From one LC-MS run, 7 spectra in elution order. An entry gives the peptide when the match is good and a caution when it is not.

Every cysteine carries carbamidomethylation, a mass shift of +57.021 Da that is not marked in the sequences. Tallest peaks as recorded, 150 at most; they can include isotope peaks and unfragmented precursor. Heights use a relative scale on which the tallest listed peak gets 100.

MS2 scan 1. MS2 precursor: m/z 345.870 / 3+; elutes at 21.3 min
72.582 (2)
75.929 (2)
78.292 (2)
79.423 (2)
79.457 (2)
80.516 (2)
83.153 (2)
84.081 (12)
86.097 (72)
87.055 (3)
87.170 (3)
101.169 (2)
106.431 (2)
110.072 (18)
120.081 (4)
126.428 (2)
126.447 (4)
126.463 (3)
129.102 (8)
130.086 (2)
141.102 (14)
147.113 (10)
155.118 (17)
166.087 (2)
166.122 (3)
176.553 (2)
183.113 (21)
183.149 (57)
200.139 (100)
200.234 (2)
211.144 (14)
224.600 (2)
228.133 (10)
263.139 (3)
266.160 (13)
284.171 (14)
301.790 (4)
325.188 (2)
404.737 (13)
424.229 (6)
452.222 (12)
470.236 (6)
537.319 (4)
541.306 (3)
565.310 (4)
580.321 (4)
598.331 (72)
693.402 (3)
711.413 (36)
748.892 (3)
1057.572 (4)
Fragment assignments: 147.113 (y1+ +K); 284.171 (y2+ +H); 541.306 (y5+ +GSL); 598.331 (y6+ +G); 711.413 (y7+ +L); 404.737 (y8++ +P); 228.133 (b2+ +NI); 325.188 (b3+ +P); 129.102 (y1-H2O+); 130.086 (y1-NH3+); 266.160 (y2-H2O+); 580.321 (y6-H2O+); 693.402 (y7-H2O+); 87.055 (a1+); 200.139 (a2+); 183.149 (int IP-CO); 211.144 (int IP); 84.081 (imm(K-NH3)); 86.097 (imm(L/I)); 110.072 (imm(H))
Best match: NIPLGGSLHK
P(correct): 99%
Elemental formula: C46H78N14O13
Bond coverage: 6 of 9
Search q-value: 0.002
Residues the ladder does not order: N1-I2, G6-L8

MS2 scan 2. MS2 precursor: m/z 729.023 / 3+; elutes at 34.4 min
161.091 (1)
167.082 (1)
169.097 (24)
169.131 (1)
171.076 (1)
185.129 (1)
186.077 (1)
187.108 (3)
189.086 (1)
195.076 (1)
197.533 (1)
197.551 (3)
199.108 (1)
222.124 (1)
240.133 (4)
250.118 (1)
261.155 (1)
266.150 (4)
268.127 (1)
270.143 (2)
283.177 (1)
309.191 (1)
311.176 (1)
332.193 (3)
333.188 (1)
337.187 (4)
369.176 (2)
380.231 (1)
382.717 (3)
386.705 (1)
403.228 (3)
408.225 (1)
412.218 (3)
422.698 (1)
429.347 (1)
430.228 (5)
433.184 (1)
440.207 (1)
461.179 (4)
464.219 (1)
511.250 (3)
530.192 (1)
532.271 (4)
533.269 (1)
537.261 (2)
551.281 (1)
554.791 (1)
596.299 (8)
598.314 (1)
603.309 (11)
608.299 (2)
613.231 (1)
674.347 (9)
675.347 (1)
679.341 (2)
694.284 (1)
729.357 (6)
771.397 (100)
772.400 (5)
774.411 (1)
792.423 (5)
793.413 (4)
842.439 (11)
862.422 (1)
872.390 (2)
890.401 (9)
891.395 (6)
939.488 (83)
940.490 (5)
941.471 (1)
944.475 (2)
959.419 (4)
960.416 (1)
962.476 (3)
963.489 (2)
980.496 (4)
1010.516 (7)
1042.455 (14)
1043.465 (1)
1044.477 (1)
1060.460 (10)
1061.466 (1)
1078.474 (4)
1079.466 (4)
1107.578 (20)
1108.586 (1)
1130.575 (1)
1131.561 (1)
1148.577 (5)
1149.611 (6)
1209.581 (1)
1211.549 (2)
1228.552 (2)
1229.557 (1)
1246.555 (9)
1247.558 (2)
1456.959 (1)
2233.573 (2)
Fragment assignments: 261.155 (y3+ +GGK); 332.193 (y4+ +A); 403.228 (y5+ +A); 532.271 (y6+ +E); 603.309 (y7+ +A); 674.347 (y8+ +A); 771.397 (y9+ +P); 842.439 (y10+ +A); 939.488 (y11+ +P); 1010.516 (y12+ +A); 1107.578 (y13+ +P); 430.228 (b4+); 694.284 (b6+ +PS(ph)); 890.401 (b8+ +PV); 1078.474 (b10+ +ST); 187.108 (y2-NH3+); 944.475 (y21-H3PO4++); 412.218 (b4-H2O+); 596.299 (b6-H3PO4+); 792.423 (b8-H3PO4+); 872.390 (b8-H2O+); 959.419 (b9-H2O+); 980.496 (b10-H3PO4+); 1060.460 (b10-H2O+); 1228.552 (b12-H2O+); 161.091 (int ST-CO); 169.097 (int PA); 171.076 (int ST-H2O); 189.086 (int ST); 199.108 (int TP); 240.133 (int APA); 266.150 (int PAP); 270.143 (int TPA); 337.187 (int PAPA); 369.176 (int PAAE); 408.225 (int PAPAA); 461.179 (int PS(ph)PV); 511.250 (int PAAEAA); 537.261 (int PAPAAE); 533.269 (y6+ isotope); 675.347 (y8+ isotope); 772.400 (y9+ isotope); 940.490 (y11+ isotope); 960.416 (b9-H2O+ isotope); 1061.466 (b10-H2O+ isotope); 1108.586 (y13+ isotope); 1229.557 (b12-H2O+ isotope)
Best match: KAETPS(ph)PVSTPAPAPAAEAAGGK
P(correct): 95%
Elemental formula: C91H150N25O35P
Bond coverage: 14 of 22
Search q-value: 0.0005
Residues the ladder does not order: K1-T4, P5-S6, P7-V8, S9-T10, G21-K23

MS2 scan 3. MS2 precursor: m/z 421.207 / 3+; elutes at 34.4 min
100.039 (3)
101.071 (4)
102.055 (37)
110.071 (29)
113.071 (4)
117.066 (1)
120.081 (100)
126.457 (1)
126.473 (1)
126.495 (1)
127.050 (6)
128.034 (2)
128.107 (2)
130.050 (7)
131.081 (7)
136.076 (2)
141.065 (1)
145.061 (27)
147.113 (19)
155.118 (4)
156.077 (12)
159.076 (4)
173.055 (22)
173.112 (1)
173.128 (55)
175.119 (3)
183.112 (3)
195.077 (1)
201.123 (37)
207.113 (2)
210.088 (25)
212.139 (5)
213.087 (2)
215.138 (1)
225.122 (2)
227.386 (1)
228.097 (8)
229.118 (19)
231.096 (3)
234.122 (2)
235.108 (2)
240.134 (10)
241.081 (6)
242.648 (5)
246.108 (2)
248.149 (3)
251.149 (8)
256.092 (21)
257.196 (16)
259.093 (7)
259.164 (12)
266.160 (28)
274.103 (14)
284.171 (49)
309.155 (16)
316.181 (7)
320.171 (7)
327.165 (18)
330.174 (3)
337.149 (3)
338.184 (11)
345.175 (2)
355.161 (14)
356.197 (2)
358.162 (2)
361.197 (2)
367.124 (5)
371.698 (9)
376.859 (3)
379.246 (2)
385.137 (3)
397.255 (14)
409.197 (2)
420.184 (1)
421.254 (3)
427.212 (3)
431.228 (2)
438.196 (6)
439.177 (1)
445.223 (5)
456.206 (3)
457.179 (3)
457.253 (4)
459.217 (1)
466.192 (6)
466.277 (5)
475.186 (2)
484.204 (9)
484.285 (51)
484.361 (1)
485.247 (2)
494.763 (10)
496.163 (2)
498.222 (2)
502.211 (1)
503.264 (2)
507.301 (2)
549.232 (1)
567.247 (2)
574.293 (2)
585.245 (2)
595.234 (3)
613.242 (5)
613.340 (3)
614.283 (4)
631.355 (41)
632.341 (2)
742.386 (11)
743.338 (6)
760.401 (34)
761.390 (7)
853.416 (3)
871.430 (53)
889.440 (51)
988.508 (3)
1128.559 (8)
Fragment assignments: 147.113 (y1+ +K); 284.171 (y2+ +H); 397.255 (y3+ +I); 484.285 (y4+ +S); 242.648 (y4++); 631.355 (y5+ +F); 316.181 (y5++); 760.401 (y6+ +E); 889.440 (y7+ +E); 445.223 (y7++); 988.508 (y8+ +V); 330.174 (y8+++); 173.055 (b2+ +N(deam)G); 274.103 (b3+ +T); 502.211 (b5+ +VE); 266.160 (y2-H2O+); 379.246 (y3-H2O+); 466.277 (y4-H2O+); 613.340 (y5-H2O+); 742.386 (y6-H2O+); 371.698 (y6-H2O++); 871.430 (y7-H2O+); 1128.559 (y10-H2O+); 256.092 (b3-H2O+); 355.161 (b4-H2O+); 484.204 (b5-H2O+); 613.242 (b6-H2O+); 145.061 (a2+); 246.108 (a3+); 131.081 (int GT-CO); 141.065 (int GT-H2O); 159.076 (int GT); 173.128 (int TV-CO); 183.112 (int TV-H2O); 201.123 (int TV); 207.113 (int FS-CO); 229.118 (int VE); 231.096 (int EE-CO); 235.108 (int FS); 241.081 (int EE-H2O); 251.149 (int IH); 259.093 (int EE); 320.171 (int SIH-H2O); 338.184 (int SIH); 358.162 (int VEE); 485.247 (int FSIH); 102.055 (imm(E)); 110.071 (imm(H)); 120.081 (imm(F))
Best match: N(deam)GTVEEFSIHK
P(correct): 99%
Elemental formula: C55H84N14O20
Bond coverage: 9 of 10
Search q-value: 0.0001
Residues the ladder does not order: N1-G2

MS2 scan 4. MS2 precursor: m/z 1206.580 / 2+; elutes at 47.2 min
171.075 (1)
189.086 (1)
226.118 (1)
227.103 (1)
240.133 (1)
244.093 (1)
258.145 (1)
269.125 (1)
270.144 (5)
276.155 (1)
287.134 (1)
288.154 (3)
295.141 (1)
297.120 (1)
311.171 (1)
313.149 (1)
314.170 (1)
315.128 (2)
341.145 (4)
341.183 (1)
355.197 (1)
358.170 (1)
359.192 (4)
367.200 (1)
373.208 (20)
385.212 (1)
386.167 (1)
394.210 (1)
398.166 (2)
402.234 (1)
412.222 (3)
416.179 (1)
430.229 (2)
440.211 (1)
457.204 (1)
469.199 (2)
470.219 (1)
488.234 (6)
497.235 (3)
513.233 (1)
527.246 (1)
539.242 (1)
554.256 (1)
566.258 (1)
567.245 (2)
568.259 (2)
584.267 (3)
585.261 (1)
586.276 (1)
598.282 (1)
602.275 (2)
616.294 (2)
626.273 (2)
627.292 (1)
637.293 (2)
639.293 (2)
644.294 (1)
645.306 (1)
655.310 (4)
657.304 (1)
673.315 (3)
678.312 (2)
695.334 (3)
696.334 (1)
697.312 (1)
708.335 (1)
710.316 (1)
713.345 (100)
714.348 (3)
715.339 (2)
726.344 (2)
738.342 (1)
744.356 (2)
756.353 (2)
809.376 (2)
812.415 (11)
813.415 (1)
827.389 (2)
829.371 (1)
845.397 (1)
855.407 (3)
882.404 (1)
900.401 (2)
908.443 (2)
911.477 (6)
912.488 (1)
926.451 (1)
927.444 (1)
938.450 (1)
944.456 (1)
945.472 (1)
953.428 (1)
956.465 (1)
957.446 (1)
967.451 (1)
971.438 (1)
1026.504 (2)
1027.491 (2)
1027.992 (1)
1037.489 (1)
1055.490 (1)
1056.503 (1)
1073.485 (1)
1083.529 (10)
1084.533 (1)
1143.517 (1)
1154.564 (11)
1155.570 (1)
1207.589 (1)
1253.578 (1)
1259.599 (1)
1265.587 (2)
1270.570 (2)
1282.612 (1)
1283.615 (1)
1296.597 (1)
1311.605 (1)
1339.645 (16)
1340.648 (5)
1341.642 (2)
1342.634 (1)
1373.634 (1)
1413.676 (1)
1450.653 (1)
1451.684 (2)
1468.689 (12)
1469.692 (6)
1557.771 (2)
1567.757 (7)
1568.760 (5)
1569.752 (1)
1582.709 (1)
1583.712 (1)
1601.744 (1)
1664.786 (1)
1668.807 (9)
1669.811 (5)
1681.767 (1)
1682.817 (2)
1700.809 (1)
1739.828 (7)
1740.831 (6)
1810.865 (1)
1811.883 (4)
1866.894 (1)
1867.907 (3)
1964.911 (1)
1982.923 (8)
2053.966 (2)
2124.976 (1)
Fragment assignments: 276.155 (y2+ +EK); 373.208 (y3+ +P); 488.234 (y4+ +D); 616.294 (y5+ +Q); 713.345 (y6+ +P); 812.415 (y7+ +V); 911.477 (y8+ +V); 1026.504 (y9+ +D); 1083.529 (y10+ +G); 1154.564 (y11+ +A); 1282.612 (y12+ +Q); 1339.645 (y13+ +G); 1468.689 (y14+ +E); 1567.757 (y15+ +V); 1668.807 (y16+ +T); 1739.828 (y17+ +A); 1810.865 (y18+ +A); 1867.907 (y19+ +G); 1982.923 (y20+ +N(deam)); 2053.966 (y21+ +A); 1027.491 (y21++); 2124.976 (y22+ +A); 189.086 (b2+ +TS); 288.154 (b3+ +V); 359.192 (b4+ +A); 430.229 (b5+ +A); 602.275 (b7+ +N(deam)G); 673.315 (b8+ +A); 744.356 (b9+ +A); 845.397 (b10+ +T); 944.456 (b11+ +V); 258.145 (y2-H2O+); 355.197 (y3-H2O+); 470.219 (y4-H2O+); 598.282 (y5-H2O+); 695.334 (y6-H2O+); 1265.587 (y12-NH3+); 1964.911 (y20-H2O+); 171.075 (b2-H2O+); 270.144 (b3-H2O+); 341.183 (b4-H2O+); 412.222 (b5-H2O+); 527.246 (b6-H2O+); 584.267 (b7-H2O+); 655.310 (b8-H2O+); 726.344 (b9-H2O+); 827.389 (b10-H2O+); 926.451 (b11-H2O+); 1055.490 (b12-H2O+); 1311.605 (b15-H2O+); 1583.712 (b18-NH3+); 402.234 (a5+); 226.118 (int PQ); 227.103 (int PE); 244.093 (int QD); 297.120 (int EGQ-H2O); 314.170 (int DVV); 315.128 (int EGQ); 341.145 (int PQD); 386.167 (int EGQA); 440.211 (int VPQD); 696.334 (y6-H2O+ isotope); 714.348 (y6+ isotope); 813.415 (y7+ isotope); 912.488 (y8+ isotope); 1027.992 (y21++ isotope); 1084.533 (y10+ isotope); 1155.570 (y11+ isotope); 1283.615 (y12+ isotope); 1340.648 (y13+ isotope); 1341.642 (y13+ 2nd isotope); 1342.634 (y13+ 3rd isotope); 1469.692 (y14+ isotope); 1568.760 (y15+ isotope); 1569.752 (y15+ 2nd isotope); 1669.811 (y16+ isotope); 1740.831 (y17+ isotope)
Best match: TSVAAN(deam)GAATVEGQAGDVVPQDPEK
P(correct): 99%
Elemental formula: C100H162N28O41
Bond coverage: 22 of 24
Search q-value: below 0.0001
Residues the ladder does not order: T1-S2, E24-K25

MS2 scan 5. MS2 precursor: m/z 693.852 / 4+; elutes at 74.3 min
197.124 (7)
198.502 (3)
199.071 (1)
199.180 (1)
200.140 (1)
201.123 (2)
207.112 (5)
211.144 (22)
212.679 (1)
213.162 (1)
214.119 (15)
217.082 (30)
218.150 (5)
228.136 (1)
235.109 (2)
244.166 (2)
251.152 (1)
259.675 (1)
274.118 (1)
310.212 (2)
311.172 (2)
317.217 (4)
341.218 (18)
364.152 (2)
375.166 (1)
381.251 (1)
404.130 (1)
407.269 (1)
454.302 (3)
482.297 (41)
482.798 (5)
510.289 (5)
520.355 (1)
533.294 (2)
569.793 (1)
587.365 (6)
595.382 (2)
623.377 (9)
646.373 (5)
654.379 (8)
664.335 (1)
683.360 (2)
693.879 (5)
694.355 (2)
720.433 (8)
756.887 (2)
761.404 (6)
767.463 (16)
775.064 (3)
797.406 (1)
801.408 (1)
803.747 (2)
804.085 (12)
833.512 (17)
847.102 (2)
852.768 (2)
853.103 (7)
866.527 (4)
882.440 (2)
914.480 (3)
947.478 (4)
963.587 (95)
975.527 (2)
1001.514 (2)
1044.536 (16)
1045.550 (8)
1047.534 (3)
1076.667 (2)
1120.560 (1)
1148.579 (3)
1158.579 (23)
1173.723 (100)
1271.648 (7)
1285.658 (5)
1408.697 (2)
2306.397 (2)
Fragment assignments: 218.150 (y2+ +AK); 317.217 (y3+ +V); 533.294 (y5+ +TD); 646.373 (y6+ +L); 761.404 (y7+ +D); 947.478 (y8+ +W); 1044.536 (y9+ +P); 1158.579 (y10+ +N); 1271.648 (y11+ +I); 1408.697 (y12+ +H); 803.747 (y23+++); 852.768 (y24+++ +F); 217.082 (b2+ +SE); 364.152 (b3+ +F); 1120.560 (b21++); 200.140 (y2-H2O+); 201.123 (y2-NH3+); 199.071 (b2-H2O+)
Best match: SEFSGTAGSLKDAIHINPWDLTDVAK
P(correct): 90%
Elemental formula: C123H190N32O41
Bond coverage: 12 of 25
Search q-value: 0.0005
Residues the ladder does not order: S1-E2, S4-I14, T22-D23, A25-K26

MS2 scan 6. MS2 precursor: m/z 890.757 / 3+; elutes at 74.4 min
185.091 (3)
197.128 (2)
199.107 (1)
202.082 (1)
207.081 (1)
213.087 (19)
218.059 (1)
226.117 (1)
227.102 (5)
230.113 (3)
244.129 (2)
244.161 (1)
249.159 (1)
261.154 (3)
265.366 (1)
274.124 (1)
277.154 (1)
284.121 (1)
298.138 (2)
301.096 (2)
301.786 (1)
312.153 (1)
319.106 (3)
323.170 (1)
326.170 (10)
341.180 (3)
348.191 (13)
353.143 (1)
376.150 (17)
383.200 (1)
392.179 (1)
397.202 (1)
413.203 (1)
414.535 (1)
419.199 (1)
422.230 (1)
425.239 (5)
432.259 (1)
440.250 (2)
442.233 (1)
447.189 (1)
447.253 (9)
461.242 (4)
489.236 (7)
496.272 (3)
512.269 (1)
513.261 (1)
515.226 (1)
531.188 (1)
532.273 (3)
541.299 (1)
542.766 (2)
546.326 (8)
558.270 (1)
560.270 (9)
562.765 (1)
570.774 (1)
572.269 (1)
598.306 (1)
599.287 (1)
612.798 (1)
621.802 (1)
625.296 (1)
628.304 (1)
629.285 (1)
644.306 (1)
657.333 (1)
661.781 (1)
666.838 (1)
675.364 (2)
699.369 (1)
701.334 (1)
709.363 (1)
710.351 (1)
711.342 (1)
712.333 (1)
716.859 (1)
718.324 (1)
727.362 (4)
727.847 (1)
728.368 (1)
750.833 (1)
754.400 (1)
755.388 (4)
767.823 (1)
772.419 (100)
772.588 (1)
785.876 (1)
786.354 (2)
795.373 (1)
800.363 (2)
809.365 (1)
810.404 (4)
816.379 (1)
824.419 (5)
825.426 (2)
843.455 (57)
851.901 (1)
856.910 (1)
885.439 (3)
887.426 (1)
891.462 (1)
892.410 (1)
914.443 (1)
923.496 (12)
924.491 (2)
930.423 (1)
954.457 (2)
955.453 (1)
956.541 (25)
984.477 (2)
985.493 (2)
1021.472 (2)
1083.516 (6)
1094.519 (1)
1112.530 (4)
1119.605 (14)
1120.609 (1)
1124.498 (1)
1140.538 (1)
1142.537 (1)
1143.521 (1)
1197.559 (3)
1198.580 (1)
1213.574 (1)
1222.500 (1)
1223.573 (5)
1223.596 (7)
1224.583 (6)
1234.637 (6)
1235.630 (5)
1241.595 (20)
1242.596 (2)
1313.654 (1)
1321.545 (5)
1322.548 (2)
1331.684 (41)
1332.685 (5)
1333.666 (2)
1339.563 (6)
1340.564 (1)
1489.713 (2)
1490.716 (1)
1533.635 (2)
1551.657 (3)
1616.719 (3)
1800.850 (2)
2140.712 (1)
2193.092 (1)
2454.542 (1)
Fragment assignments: 261.154 (y2+ +NK); 348.191 (y3+ +S); 447.253 (y4+ +V); 546.326 (y5+ +V); 675.364 (y6+ +E); 772.419 (y7+ +P); 843.455 (y8+ +A); 422.230 (y8++); 956.541 (y9+ +L); 1119.605 (y10+ +Y); 1234.637 (y11+ +D); 1331.684 (y12+ +P); 716.859 (y13++ +T); 197.128 (b2+ +VP); 312.153 (b3+ +D); 440.250 (b4+ +K); 541.299 (b5+ +T); 1021.472 (b8+ +WT(ph)L); 1339.563 (b11+ +CGT); 1551.657 (b13+ +PD); 244.129 (y2-NH3+); 754.400 (y7-H2O+); 755.388 (y7-NH3+); 1313.654 (y12-H2O+); 657.333 (y12-H2O++); 816.379 (y15-H2O++); 709.363 (b6-H2O+); 710.351 (b6-NH3+); 810.404 (b7-H3PO4+); 923.496 (b8-H3PO4+); 1083.516 (b9-H3PO4+); 1140.538 (b10-H3PO4+); 570.774 (b10-H3PO4++); 1241.595 (b11-H3PO4+); 1321.545 (b11-H2O+); 661.781 (b11-NH3++); 1533.635 (b13-H2O+); 767.823 (b13-NH3++); 1616.719 (b14-H3PO4+); 1800.850 (b16-H3PO4+); 1213.574 (b22-H3PO4++); 185.091 (int PD-CO); 199.107 (int TP); 202.082 (int SN); 213.087 (int PD); 218.059 (int CG); 227.102 (int PE); 249.159 (int YL-CO); 274.124 (int LC); 277.154 (int YL); 298.138 (int APE); 301.096 (int CGT-H2O); 319.106 (int CGT); 326.170 (int PEV); 341.180 (int PDK); 376.150 (int PDY); 392.179 (int DYL); 425.239 (int PEVV); 489.236 (int PDYL); 512.269 (int PEVVS); 560.270 (int PDYLA); 628.304 (int PDKTW); 924.491 (b8-H3PO4+ isotope); 1120.609 (y10+ isotope); 1235.630 (y11+ isotope); 1242.596 (b11-H3PO4+ isotope); 1322.548 (b11-H2O+ isotope); 1332.685 (y12+ isotope); 1340.564 (b11+ isotope)
Best match: VPDKTWT(ph)LCGTPDYLAPEVVSNK
P(correct): 85%
Competing matches: VPDKT(ph)WTLCGTPDYLAPEVVSNK (prob. 10%)
Elemental formula: C116H181N28O40PS
Bond coverage: 17 of 22
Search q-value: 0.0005
Residues the ladder does not order: V1-P2, W6-L8, C9-G10, N22-K23

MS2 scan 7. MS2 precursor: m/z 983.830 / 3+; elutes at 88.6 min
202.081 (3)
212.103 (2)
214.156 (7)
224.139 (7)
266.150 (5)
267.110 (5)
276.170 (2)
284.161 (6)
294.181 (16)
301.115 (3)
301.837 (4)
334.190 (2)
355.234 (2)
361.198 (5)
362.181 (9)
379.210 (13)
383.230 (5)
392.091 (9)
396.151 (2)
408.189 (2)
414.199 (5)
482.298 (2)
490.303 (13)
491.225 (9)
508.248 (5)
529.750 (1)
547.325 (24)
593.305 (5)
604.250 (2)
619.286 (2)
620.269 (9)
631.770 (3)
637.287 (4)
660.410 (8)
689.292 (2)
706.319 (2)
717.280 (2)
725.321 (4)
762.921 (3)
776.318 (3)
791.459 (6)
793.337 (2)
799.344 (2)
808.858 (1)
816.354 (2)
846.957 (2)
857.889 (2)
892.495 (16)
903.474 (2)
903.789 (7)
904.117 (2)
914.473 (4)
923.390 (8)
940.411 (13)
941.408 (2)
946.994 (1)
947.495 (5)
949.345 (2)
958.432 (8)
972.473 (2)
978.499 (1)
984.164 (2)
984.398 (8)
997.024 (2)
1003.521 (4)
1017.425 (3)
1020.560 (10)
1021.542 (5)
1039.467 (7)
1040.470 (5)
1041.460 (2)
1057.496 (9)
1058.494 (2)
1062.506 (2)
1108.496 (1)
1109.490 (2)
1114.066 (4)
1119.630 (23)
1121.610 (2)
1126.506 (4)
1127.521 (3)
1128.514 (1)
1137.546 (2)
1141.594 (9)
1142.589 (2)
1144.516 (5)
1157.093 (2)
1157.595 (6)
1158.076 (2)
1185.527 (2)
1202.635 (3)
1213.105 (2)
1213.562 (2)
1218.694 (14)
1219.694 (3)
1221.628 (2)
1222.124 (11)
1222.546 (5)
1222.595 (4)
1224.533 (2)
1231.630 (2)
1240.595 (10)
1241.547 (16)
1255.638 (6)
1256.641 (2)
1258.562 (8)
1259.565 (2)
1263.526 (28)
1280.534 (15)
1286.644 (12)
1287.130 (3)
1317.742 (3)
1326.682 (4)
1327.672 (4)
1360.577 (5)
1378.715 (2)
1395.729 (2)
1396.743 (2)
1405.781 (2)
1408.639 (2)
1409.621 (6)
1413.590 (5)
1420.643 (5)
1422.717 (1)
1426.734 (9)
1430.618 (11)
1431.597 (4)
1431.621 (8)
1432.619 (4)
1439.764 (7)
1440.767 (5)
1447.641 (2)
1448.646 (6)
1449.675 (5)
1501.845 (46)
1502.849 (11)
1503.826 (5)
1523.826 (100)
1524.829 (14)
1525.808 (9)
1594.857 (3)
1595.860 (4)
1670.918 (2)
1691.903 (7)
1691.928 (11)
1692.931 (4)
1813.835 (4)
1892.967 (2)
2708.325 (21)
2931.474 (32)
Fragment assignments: no assignments
Best match: none found

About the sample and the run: Organism(s): Sordaria macrospora. Conditions of this sample: strain: R19027 (wild type); genotype: wild type; genome: PRJNA391581; material: mycelium; time: 7 days; medium: BMM liquid medium; method: trypsin digestion, pH 8. Digested with trypsin.